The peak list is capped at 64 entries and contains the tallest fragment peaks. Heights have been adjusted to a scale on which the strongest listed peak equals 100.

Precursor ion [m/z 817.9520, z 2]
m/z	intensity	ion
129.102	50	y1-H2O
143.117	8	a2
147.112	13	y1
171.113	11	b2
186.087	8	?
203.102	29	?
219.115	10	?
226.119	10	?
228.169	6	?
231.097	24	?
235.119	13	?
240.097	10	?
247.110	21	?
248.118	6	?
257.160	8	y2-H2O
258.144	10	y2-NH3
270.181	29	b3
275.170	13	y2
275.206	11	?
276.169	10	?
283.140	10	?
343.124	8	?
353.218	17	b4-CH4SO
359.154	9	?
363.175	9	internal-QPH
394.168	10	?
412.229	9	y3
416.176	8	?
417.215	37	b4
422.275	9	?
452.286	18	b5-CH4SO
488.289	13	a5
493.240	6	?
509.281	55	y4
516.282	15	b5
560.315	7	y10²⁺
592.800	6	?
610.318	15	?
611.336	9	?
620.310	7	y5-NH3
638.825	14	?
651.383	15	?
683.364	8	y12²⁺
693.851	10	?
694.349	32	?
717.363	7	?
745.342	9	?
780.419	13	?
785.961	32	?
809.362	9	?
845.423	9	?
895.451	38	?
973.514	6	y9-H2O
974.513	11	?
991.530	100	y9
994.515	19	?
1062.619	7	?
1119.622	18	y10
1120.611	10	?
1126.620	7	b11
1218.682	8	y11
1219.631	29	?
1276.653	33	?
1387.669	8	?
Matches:
1) GLVM(+15.99)VKPGSIQPHQK (0.90)
Mods: oxidation on M4
Calculated monoisotopic mass: 1633.8974 Da
Explained intensity: 46%
Protein match: Elongation factor Tu, mitochondrial (Tufm, P85834)
Protein positions: 337-351
Measured neutral mass: 1633.889 Da
Probable second peptide in the scan: TEQGPQVDETQFKK, 2+, precursor 817.90. Ions: b2 231.10, y2 275.21, b3 359.15, b4 416.18, y3 422.28, y5 651.38, y6 780.42, y7 895.45, y8 994.52, y10 1219.63, y11 1276.65

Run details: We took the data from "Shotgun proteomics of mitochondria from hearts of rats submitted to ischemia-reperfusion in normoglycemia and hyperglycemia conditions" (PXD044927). The sample was prepared from Rattus norvegicus. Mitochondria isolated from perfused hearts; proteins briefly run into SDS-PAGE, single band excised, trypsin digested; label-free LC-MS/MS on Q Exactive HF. Experimental condition: material: cardiac mitochondria; treatment: ex vivo ischemia-reperfusion; medium: hyperglycemic Krebs-Henseleit buffer. Cleavage enzyme: trypsin. Acquisition was done on Q Exactive HF.